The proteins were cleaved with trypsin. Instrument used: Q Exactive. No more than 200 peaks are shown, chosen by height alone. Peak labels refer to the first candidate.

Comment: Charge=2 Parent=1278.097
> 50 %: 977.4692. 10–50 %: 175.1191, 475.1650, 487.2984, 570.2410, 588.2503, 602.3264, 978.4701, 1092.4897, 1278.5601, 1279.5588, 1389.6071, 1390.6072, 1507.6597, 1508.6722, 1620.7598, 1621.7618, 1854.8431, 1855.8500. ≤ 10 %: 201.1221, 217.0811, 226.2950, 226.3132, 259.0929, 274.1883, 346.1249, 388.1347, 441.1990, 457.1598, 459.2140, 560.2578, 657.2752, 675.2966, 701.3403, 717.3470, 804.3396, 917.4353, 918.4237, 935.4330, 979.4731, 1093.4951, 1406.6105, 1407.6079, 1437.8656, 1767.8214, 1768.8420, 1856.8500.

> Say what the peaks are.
[(175.1191, "y(1) +R"), (274.1883, "y(2) +V"), (487.2984, "y(4) +NV"), (602.3264, "y(5) +D"), (717.3470, "y(6) +D"), (977.4692, "y(8) +PY"), (1092.4897, "y(9) +D"), (1406.6105, "y(12) +QGE"), (1507.6597, "y(13) +T"), (1620.7598, "y(14) +L"), (1767.8214, "y(15) +F"), (1854.8431, "y(16) +S"), (201.1221, "b(2) +IS"), (459.2140, "b(4) +EE"), (588.2503, "b(5) +E"), (701.3403, "b(6) +I"), (935.4330, "b(8) +SF"), (1389.6071, "y(12)-NH3"), (441.1990, "b(4)-H2O"), (570.2410, "b(5)-H2O"), (917.4353, "b(8)-H2O"), (560.2578, "a(5)"), (217.0811, "int. SE"), (259.0929, "int. EE"), (346.1249, "int. SEE"), (388.1347, "int. EEE"), (475.1650, "int. SEEE"), (978.4701, "y(8) isotope"), (979.4731, "y(8) 2nd isotope"), (1093.4951, "y(9) isotope"), (1390.6072, "y(12)-NH3 isotope"), (1407.6079, "y(12) isotope"), (1508.6722, "y(13) isotope"), (1621.7618, "y(14) isotope"), (1855.8500, "y(16) isotope"), (1856.8500, "y(16) 2nd isotope")]

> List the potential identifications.
ISEEEISFLTQGEDPYDDNVVR (0.99)

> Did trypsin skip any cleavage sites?
No, none.

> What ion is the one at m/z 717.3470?
For m/z 717.3470, the assignment is y(6): the last 6 residues (DDNVVR), charge 1+.

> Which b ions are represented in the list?
b2, b4, b5, b6 and b8.